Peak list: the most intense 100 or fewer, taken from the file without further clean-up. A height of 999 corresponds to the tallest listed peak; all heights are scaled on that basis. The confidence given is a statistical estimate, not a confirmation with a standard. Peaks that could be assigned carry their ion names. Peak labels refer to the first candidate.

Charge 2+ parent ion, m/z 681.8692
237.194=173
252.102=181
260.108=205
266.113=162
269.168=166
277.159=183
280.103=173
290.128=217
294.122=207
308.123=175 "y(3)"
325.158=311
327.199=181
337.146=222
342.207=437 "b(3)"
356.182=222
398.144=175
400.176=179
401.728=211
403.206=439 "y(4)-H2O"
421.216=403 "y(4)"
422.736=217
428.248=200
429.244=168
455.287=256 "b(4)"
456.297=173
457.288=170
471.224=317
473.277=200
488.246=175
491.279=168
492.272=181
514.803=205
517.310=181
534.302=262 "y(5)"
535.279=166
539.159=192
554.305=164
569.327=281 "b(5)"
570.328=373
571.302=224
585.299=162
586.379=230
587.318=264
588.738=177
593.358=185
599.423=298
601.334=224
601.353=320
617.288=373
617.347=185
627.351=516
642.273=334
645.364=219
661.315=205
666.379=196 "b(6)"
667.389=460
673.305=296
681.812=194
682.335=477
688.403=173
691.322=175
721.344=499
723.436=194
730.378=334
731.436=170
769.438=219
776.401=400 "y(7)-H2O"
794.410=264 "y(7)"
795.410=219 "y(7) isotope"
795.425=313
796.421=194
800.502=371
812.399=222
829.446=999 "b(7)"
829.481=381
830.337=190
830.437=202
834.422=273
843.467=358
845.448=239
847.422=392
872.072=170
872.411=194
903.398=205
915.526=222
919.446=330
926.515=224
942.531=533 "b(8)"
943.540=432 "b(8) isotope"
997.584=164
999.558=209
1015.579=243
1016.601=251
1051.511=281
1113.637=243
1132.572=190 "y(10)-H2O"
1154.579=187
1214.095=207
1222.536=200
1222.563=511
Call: VIEINPYLLGTM, 99%
Modified residues: none
Formula: C63H103N13O18S
Monoisotopic mass: 1361.7265 Da
Precursor error: -1.9 ppm
Explained intensity: 21%
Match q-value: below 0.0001
Termini: one end was not made by the enzyme
Order not fixed by the main ion series: V1-E3, G10-M12

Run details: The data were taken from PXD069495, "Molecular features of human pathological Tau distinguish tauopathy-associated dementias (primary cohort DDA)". Sample source (organism): Homo sapiens. The sample: material: cerebral cortex; clinical group: chronic traumatic encephalopathy; extract: sarkosyl-insoluble fraction. Protease used: trypsin. Run on timsTOF Pro.